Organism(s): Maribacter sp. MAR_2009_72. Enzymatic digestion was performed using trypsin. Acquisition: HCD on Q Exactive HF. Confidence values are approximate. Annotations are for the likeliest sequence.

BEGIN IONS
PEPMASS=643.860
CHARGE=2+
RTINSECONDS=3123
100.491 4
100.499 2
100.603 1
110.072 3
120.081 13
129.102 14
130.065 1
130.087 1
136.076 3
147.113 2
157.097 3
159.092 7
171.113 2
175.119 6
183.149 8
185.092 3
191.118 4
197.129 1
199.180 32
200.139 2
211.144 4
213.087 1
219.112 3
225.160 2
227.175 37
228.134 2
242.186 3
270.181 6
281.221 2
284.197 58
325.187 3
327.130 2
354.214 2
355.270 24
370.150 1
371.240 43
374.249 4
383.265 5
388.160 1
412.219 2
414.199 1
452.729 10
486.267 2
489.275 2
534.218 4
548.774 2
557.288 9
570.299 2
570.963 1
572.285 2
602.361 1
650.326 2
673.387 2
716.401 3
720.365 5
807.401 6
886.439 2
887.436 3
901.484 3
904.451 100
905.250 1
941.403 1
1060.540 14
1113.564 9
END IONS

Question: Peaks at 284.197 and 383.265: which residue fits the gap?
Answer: The distance between the peaks is 99.068, which fits the residue mass of valine (V), 99.068.

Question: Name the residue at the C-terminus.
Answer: It is arginine (R).

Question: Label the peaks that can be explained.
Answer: y1 (175.119), y3 (371.240), y4 (486.267), y6 (720.365), y7 (807.401), y8 (904.451), y8++ (452.729), y10 (1060.540), b2 (227.175), b3 (284.197), b4 (383.265), y3-NH3 (354.214), y8-H2O (886.439), a2 (199.180), a4 (355.270), int(GV-CO) (129.102), int(GV) (157.097), int(LG) (171.113), int(PS) (185.092), int(VP) (197.129), int(DP) (213.087), int(LGV) (270.181), int(PSYAD) (534.218), Imm-Y (136.076), y8-H2O isotope (887.436)

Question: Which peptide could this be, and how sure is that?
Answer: ILGVPSYADPVR
Certainty: 0.99
Likely also present: FAPLNSWPDNANLDKAR/3 at m/z 643.66, with b2 (219.112), y3 (374.249), y4 (489.275), y5 (602.361), y6 (716.401), y8 (901.484), y10 (1113.564)